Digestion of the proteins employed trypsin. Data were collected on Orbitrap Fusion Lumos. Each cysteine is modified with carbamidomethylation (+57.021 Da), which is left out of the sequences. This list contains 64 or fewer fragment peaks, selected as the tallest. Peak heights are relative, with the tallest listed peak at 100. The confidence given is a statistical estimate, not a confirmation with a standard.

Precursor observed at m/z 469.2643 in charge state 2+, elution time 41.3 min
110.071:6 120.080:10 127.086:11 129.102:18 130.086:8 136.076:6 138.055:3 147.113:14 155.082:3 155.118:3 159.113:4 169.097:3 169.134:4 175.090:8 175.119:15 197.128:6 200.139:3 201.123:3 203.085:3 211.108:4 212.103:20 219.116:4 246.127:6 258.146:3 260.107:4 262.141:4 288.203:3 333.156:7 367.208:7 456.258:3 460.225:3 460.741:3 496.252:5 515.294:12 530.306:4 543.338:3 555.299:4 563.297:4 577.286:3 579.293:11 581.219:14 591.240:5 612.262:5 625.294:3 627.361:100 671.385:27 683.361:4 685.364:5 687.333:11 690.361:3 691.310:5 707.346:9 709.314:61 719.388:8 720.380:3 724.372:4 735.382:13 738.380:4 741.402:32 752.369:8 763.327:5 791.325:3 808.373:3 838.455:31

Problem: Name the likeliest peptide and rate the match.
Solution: VPNPNQLR
Certainty: 99%

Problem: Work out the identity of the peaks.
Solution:
ion	m/z
a2	169.134
y1	175.119
b2	197.128
y2	288.203
y4	530.306
y5	627.361
y6-NH3	724.372
y6	741.402
y7	838.455

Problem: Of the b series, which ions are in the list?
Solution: b2.

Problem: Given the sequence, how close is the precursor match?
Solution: The computed m/z is 469.2643; the error is therefore -0.1 ppm.

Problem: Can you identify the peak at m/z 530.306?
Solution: The ion y4 accounts for m/z 530.306: the last 4 residues (NQLR), charge 1+.